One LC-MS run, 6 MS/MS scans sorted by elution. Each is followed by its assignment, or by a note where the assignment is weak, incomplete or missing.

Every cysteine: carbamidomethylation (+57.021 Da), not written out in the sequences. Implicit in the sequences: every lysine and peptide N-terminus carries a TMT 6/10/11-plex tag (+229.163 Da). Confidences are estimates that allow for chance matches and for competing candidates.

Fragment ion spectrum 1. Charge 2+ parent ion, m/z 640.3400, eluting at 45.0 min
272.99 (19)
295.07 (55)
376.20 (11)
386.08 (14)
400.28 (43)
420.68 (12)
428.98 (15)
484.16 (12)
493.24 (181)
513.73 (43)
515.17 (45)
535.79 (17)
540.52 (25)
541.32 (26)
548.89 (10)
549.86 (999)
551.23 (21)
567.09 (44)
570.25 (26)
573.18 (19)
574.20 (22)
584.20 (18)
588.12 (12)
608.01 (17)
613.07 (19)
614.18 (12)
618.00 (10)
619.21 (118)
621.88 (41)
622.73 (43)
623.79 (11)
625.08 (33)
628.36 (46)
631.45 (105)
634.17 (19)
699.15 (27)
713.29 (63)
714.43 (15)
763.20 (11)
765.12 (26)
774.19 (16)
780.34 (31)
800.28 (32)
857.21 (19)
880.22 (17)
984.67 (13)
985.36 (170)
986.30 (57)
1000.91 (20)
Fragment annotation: 295.07 y2; 567.09 y5; 765.12 y7; 400.28 b2; 515.17 b3; 713.29 b5; 800.28 b6; 985.36 b8; 631.45 precursor-H2O^2+; 714.43 b5 13C; 986.30 b8 13C
Proposed sequence: AVDPTSGQLY
Confidence: 0.99
Backbone bonds with an ion: 5 of 9
Protein: Nuclear pore membrane glycoprotein 210 (NUP210, Q8TEM1)
Neutral mass: 1278.665 Da

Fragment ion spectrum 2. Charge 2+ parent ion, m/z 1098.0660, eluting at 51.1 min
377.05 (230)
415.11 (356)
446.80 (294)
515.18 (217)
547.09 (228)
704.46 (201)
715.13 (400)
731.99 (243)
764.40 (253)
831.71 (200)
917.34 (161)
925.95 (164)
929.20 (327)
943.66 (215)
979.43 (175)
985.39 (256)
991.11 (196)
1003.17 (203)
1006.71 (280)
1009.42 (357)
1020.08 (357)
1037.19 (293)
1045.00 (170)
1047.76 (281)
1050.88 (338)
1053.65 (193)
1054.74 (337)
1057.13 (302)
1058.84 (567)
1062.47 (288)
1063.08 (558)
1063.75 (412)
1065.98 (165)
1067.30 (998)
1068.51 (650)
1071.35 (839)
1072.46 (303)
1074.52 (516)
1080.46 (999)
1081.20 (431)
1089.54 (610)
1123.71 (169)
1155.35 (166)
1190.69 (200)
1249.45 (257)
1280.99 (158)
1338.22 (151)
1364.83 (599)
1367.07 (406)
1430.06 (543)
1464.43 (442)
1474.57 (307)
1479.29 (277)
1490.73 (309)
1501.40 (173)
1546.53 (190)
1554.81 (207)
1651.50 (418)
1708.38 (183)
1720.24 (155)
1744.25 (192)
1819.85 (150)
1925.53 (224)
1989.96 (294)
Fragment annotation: 831.71 y6; 1490.73 y13; 1006.71 b7; 1063.75 b8; 1249.45 b10; 1364.83 b11; 1819.85 b16; 917.34 b6-H2O; 1089.54 precursor-H2O^2+
Proposed sequence: TVDCTEAGEGDVSVGIK
Confidence: 0.99
Backbone bonds with an ion: 6 of 16
Protein: Filamin-B (FLNB, O75369)
Neutral mass: 2194.117 Da

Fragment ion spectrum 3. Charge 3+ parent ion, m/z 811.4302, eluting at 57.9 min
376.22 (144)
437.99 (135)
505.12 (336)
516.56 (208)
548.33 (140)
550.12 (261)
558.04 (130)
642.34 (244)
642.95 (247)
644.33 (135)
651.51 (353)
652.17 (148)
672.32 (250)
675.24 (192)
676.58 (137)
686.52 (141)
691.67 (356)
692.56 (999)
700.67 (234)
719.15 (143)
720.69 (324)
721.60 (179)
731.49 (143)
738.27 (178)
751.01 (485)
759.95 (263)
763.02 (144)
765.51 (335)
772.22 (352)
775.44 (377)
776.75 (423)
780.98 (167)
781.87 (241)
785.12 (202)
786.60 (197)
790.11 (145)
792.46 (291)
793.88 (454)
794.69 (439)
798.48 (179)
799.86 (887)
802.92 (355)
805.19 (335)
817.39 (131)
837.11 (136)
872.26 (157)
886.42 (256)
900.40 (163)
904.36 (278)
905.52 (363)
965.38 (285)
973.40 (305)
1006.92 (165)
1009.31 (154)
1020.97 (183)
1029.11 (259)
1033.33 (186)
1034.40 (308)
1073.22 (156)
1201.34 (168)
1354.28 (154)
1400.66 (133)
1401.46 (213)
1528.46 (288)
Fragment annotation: 376.22 y1; 505.12 y2; 805.19 y5; 904.36 y6; 973.40 y16^2+; 738.27 b5; 651.51 b10^2+; 1400.66 b11; 700.67 b11^2+; 1528.46 b12; 872.26 b14^2+; 900.40 b15^2+; 642.34 b10-H2O^2+; 691.67 b11-H2O^2+
Proposed sequence: EQPPGYAIDTVQVN[Deamidated]GQEK
Confidence: 0.45
Neutral mass: 2431.269 Da

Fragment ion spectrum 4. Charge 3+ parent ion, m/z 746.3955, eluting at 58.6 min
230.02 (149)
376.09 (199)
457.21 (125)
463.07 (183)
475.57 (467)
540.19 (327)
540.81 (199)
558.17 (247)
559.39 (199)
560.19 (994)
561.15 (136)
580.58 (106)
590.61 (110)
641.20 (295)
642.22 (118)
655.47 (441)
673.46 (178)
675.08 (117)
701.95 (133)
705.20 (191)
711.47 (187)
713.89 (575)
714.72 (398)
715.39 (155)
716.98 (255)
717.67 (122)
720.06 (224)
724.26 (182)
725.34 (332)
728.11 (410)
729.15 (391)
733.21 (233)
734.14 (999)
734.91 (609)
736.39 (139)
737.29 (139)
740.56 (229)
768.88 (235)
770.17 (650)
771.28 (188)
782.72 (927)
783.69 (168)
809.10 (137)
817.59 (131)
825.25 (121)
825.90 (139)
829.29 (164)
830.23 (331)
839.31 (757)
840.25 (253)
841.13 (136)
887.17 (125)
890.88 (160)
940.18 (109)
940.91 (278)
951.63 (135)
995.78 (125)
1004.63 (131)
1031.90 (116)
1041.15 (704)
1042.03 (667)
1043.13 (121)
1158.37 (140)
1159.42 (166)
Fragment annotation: 376.09 y1; 463.07 y2; 560.19 y3; 673.46 y4; 829.29 y6; 540.19 y8^2+; 641.20 y10^2+; 734.14 y12^2+; 890.88 y15^2+; 457.21 b2; 558.17 b3; 770.17 b5; 1158.37 b9; 733.21 b12^2+; 782.72 b13^2+; 839.31 b14^2+; 724.26 b12-H2O^2+; 830.23 b14-H2O^2+; 655.47 b10^2+ or b4; 740.56 precursor-H2O^3+; 561.15 y3 13C; 771.28 b5 13C
Proposed sequence: QVTPDGESDEVGVIPSK and a sodium ion in place of a proton (+21.982 Da), position not fixed by the fragments
Confidence: 0.90
Protein: Disks large homolog 1 (DLG1, Q12959)
Neutral mass: 2236.165 Da

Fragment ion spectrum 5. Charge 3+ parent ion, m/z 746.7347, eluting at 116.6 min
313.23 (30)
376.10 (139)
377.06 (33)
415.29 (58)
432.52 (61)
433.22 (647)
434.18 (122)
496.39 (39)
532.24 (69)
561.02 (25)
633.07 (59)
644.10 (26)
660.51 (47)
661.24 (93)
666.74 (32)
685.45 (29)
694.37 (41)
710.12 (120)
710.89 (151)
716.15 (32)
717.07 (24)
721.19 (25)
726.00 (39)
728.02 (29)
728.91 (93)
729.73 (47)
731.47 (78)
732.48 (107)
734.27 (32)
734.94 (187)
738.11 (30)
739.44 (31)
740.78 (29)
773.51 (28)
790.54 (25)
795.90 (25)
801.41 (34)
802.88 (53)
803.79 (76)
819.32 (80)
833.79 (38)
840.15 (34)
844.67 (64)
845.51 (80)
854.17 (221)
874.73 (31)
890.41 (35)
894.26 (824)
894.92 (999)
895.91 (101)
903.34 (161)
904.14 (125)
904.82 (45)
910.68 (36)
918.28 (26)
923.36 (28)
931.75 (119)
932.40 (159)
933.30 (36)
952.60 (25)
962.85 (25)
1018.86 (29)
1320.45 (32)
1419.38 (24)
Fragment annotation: 376.10 y1; 433.22 y2; 532.24 y3; 819.32 y6; 1320.45 b10; 661.24 b10^2+; 710.12 b11^2+; 854.17 b14^2+; 903.34 b15^2+; 932.40 b16^2+; 801.41 y6-H2O; 894.26 b15-H2O^2+; 377.06 y1 13C; 434.18 y2 13C
Proposed sequence: TLEAEAFDDVVGETVGK
Confidence: 0.99
Backbone bonds with an ion: 5 of 16
Protein: Microtubule-associated protein 4 (MAP4, P27816)
Neutral mass: 2237.182 Da

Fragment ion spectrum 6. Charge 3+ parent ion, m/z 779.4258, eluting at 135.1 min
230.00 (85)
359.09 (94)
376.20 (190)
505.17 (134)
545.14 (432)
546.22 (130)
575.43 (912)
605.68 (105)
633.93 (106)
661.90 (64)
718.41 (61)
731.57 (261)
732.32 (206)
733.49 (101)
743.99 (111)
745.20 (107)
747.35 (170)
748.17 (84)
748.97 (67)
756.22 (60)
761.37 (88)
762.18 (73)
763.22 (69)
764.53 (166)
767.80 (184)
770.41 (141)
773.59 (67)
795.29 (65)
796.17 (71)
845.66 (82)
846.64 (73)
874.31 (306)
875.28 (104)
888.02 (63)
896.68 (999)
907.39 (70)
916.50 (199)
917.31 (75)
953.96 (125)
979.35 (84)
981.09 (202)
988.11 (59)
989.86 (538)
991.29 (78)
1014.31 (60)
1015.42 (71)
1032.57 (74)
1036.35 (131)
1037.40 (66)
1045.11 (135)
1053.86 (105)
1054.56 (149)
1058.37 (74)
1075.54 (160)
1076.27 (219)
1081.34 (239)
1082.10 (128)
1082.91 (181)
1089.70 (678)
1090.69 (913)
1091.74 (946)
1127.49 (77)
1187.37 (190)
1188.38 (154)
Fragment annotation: -
Proposed sequence: no peptide assigned
Neutral mass: 2335.256 Da

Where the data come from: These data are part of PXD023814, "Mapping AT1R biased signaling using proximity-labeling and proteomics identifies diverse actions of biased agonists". The biological material was derived from Homo sapiens. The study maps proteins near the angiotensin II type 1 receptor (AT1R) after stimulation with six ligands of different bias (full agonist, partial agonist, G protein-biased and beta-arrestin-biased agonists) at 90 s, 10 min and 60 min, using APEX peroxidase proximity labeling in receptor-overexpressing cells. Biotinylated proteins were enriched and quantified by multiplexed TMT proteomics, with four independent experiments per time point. Proteolytic enzyme: trypsin. MS2 fragmentation method: CID. Low-resolution MS/MS; allow 0.5 m/z on fragment masses.